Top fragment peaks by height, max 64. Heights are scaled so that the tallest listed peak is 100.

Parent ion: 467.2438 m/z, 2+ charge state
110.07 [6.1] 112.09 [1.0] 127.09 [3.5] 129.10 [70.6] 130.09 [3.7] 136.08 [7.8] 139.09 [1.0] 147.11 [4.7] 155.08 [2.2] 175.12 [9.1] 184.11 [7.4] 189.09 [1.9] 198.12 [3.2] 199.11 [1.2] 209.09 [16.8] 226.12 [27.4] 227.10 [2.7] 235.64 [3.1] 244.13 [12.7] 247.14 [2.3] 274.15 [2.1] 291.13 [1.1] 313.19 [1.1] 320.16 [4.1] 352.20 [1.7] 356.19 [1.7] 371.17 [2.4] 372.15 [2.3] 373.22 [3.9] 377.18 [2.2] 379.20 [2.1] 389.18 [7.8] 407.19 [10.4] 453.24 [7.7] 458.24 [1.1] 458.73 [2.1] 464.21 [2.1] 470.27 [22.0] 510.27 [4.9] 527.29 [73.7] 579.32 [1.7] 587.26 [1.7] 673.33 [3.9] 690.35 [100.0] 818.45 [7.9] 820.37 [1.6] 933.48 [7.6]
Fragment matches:
175.12 → y_1 +R
373.22 → y_3 +PT
470.27 → y_4 +P
235.64 → y_4²⁺
527.29 → y_5 +G
690.35 → y_6 +Y
818.45 → y_7 +K
244.13 → b_2 +DK
407.19 → b_3 +Y
464.21 → b_4 +G
356.19 → y_3-NH3
453.24 → y_4-NH3
510.27 → y_5-NH3
673.33 → y_6-NH3
226.12 → b_2-H2O
227.10 → b_2-NH3
389.18 → b_3-H2O
379.20 → a_3
458.24 → precursor-H2O²⁺
933.48 → precursor
127.09 → int. GP-CO
155.08 → int. GP
199.11 → int. PT
112.09 → imm. R-NH3
136.08 → imm. Y
Best hit: DKYGPPTR
Confidence in the match: 99%
Alternatives: none
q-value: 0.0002 | Taxon: Homo sapiens | Observed mass: 932.473 Da | Order not shown by the fragments: P6-T7

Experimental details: The biological material was derived from Homo sapiens. Conditions of this sample: strain: peripheral blood mononuclear cells; material: whole cell lysate; extract: affinity pull-down on immobilised UNC0965 (biotinylated UNC0638). Proteolytic enzyme: trypsin. Acquisition instrument: Q Exactive. Peaks come from MaxQuant's processed lists, in which most multiply charged fragments are given as 1+.